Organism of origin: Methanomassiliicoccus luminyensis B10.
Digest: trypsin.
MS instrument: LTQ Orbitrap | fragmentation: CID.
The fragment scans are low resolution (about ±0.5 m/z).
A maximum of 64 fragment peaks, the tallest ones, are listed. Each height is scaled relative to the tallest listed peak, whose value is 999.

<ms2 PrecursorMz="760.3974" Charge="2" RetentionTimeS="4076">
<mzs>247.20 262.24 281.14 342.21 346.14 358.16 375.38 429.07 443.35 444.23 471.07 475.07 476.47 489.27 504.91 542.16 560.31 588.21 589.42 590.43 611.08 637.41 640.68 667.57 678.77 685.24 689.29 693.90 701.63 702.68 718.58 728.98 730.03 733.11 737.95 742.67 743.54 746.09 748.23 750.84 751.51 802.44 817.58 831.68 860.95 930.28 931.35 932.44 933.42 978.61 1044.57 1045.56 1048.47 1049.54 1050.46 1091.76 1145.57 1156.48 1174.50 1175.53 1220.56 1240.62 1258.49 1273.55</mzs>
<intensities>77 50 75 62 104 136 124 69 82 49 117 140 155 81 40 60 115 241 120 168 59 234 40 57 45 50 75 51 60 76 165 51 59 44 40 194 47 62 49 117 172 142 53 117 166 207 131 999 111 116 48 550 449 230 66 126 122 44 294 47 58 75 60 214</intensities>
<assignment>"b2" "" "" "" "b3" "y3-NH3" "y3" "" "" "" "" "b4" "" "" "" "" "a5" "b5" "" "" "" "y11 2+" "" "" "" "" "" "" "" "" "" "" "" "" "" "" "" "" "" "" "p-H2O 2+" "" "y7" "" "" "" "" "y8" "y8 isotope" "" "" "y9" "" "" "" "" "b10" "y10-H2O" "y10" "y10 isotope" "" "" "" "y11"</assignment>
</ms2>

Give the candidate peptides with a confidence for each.
VFVEIDDIDVVEK
Est. probability: 99%

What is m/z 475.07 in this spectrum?
Ion b4 is the peak at m/z 475.07: the first 4 residues (VFVE), charge 1+.